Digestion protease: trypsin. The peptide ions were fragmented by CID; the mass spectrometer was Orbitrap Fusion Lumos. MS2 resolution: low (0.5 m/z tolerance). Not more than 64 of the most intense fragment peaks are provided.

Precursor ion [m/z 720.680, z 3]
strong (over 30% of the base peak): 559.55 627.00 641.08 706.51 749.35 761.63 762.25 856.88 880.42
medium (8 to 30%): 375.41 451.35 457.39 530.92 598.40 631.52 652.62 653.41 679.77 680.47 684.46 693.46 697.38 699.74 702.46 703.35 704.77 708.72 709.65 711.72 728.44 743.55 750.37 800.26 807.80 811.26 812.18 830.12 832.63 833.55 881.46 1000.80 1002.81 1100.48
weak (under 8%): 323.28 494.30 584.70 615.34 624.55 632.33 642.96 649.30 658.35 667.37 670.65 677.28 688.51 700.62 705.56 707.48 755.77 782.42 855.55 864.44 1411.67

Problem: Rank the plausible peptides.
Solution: (tmtpro)-YFLQGM(ox)GYMPSASMTR
Reliability: very strong, 99%
Other possibilities: none

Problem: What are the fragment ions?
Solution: 375.41 (y7++) | 494.30 (y4) | 530.92 (b6++) | 559.55 (b7++) | 624.55 (y11++) | 641.08 (b8++) | 652.62 (y6) | 697.38 (b9-H2O++) | 706.51 (b9++) | 728.44 (b3) | 749.35 (y7) | 750.37 (y7 isotope) | 856.88 (b4) | 880.42 (y8) | 881.46 (y8 isotope) | 1100.48 (y10) | 1411.67 (b9)

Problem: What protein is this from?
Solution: Isoform 4 of Protein NDRG4 (Ndrg4, Q9Z2L9-4), residues 281 to 296 (not unique: other genes encoding it, 5).

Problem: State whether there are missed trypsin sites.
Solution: Zero.